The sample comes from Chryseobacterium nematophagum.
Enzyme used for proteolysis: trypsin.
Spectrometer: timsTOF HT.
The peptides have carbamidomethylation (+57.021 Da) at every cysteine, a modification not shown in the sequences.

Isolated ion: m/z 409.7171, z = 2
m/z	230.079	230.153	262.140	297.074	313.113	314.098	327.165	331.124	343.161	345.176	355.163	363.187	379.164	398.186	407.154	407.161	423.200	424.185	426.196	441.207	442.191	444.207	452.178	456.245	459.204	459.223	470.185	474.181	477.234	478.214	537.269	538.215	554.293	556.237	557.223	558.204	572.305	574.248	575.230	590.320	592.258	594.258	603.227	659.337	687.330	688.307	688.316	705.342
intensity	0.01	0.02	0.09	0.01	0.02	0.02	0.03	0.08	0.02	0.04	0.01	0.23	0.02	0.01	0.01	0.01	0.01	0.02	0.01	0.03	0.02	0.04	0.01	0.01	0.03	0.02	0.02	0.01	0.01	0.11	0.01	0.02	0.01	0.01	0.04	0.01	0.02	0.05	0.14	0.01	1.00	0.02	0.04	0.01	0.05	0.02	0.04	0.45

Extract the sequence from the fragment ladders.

A neutral mass of 817.420 Da follows from the precursor at m/z 409.7171 with charge 2+.

The y ladder begins at 19.018 (water plus a proton) and is read from the C-terminus:
y2 262.140: +243.122 = possibly D + K, or R + S
y3 363.187: +101.047 = T
y4 478.214: +115.027 = D
y5 592.258: +114.044 = N
y6 705.342: +113.084 = L/I
Difference between MH+ and the last y ion: 113.08 = L/I

That gives LLNDT(243.122 Da); these steps do not settle the rest. I and L are not distinguished.

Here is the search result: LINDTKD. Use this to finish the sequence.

- KD: calculated 243.122, observed 243.122
Its calculated mass is 817.418 Da, and the precursor gives 817.420.

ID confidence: 99%
Ions assigned: 262.140 = y2, 363.187 = y3, 478.214 = y4, 592.258 = y5, 705.342 = y6, 456.245 = b4, 345.176 = y3-18, 574.248 = y5-18, 575.230 = y5-17, 687.330 = y6-18, 688.316 = y6-17, 313.113 = internal NDT-18, 331.124 = internal NDT, 343.161 = internal IND, 444.207 = internal INDT, 459.223 = internal NDTK